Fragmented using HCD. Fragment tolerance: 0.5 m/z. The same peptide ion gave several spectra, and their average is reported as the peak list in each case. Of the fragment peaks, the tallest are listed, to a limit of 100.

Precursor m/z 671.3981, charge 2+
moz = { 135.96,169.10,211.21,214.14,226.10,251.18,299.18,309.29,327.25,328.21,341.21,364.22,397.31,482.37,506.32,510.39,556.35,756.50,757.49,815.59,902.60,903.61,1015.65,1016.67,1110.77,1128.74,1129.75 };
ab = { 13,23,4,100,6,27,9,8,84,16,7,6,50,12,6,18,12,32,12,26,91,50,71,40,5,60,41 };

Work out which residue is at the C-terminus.
K, lysine.

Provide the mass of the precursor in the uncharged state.
Taking the proton mass 1.00728 off the m/z and then multiplying by 2 gives 1340.782 Da.

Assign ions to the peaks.
397.31 [y3 +HLK], 815.59 [y7], 902.60 [y8 +S], 1015.65 [y9 +L], 1128.74 [y10 +L], 214.14 [b2 +NV], 327.25 [b3 +L], 1110.77 [y10-H2O], 309.29 [b3-H2O], 299.18 [a3], 510.39 [y4 or b5-NH3], 903.61 [y8 iso1], 1016.67 [y9 iso1], 1129.75 [y10 iso1]

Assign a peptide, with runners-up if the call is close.
NVLLSSAFIHLK, probability 99%

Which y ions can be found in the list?
y3, y7, y8, y9 and y10.

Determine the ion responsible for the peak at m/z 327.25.
What appears at m/z 327.25 is b3, namely the first 3 residues (NVL), charge 1+.

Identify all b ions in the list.
b2 and b3.